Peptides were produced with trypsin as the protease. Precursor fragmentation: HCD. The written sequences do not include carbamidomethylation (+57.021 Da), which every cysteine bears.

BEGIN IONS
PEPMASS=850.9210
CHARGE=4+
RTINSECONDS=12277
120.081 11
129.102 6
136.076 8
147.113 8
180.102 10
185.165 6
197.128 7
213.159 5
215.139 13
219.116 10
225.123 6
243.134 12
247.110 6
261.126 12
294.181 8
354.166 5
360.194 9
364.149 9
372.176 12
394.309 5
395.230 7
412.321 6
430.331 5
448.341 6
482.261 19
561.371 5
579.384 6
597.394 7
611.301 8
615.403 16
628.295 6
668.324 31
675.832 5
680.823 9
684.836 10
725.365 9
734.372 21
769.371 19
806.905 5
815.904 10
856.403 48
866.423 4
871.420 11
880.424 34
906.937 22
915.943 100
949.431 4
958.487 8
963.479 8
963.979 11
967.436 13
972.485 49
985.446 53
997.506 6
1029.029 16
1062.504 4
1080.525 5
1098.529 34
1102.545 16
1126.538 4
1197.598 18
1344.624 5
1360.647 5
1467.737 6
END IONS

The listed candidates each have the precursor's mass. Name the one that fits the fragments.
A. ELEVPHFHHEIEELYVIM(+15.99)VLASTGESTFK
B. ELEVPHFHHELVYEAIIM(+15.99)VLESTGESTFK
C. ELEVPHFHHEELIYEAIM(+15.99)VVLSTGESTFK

ELEVPHFHHELVYEAIIM(+15.99)VLESTGESTFK, choice B.

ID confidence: very high, 99%
Assigned peaks: y1 at 147.113 | y2 at 294.181 | y3 at 395.230 | y4 at 482.261 | y5 at 611.301 | y6 at 668.324 | y7 at 769.371 | y8 at 856.403 | y9 at 985.446 | y10 at 1098.529 | y11 at 1197.598 | y12 at 1344.624 | b2 at 243.134 | b3 at 372.176 | b9 at 1126.538 | b10^2 at 628.295 | b11^2 at 684.836 | b12 at 1467.737 | b12^2 at 734.372 | b13^2 at 815.904 | b14^2 at 880.424 | b15^2 at 915.943 | b16^2 at 972.485 | b17^2 at 1029.029 | b18^2 at 1102.545 | y1-H2O at 129.102 | y9-H2O at 967.436 | y10-H2O at 1080.525 | b2-H2O at 225.123 | b3-H2O at 354.166 | b11-H2O^2 at 675.832 | b12-H2O^2 at 725.365 | b13-H2O^2 at 806.905 | b14-H2O^2 at 871.420 | b15-H2O^2 at 906.937 | b16-H2O^2 at 963.479 | a2 at 215.139 | LV-CO internal at 185.165 | VP internal at 197.128 | LV internal at 213.159 | M(+15.99)V-CO internal at 219.116 | M(+15.99)V internal at 247.110 | IM(+15.99) internal at 261.126 | IM(+15.99)V internal at 360.194 | YEA internal at 364.149 | immonium F at 120.081 | immonium Y at 136.076 | b16-H2O^2 iso1 at 963.979